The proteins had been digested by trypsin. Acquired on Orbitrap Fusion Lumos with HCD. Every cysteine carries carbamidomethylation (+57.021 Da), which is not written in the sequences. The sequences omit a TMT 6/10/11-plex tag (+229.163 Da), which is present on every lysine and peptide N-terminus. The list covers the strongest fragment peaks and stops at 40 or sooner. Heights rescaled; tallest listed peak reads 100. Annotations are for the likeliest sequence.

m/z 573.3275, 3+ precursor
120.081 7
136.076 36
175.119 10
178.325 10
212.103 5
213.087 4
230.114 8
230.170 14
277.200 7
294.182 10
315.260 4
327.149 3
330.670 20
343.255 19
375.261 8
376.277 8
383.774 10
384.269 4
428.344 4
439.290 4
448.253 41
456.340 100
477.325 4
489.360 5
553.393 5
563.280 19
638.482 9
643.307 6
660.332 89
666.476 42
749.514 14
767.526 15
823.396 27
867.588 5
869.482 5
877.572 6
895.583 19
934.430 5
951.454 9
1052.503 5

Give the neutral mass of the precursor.
Result 1716.961 Da; calc: (m/z − 1.00728) × 3.

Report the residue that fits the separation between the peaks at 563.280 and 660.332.
Between the peaks lies a gap of 97.052, matching proline (P), for which the residue mass is 97.053.

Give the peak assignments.
175.12 is y1, 448.25 is y4, 563.28 is y5, 660.33 is y6, 330.67 is y6²⁺, 823.40 is y7, 951.45 is y8, 1052.50 is y9, 343.26 is b1, 456.34 is b2, 553.39 is b3, 666.48 is b4, 767.53 is b5, 895.58 is b6, 643.31 is y6-NH3, 934.43 is y8-NH3, 749.51 is b5-H2O, 877.57 is b6-H2O, 315.26 is a1, 428.34 is a2, 638.48 is a4, 867.59 is a6, 212.10 is int TQ-H2O, 213.09 is int PD, 230.11 is int TQ, 136.08 is imm Y, 230.17 is cleaved tag

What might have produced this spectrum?
LLPLTQYPDSSVR (99%)

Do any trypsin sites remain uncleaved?
There are none.

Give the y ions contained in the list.
y1, y4, y5, y6, y7, y8 and y9.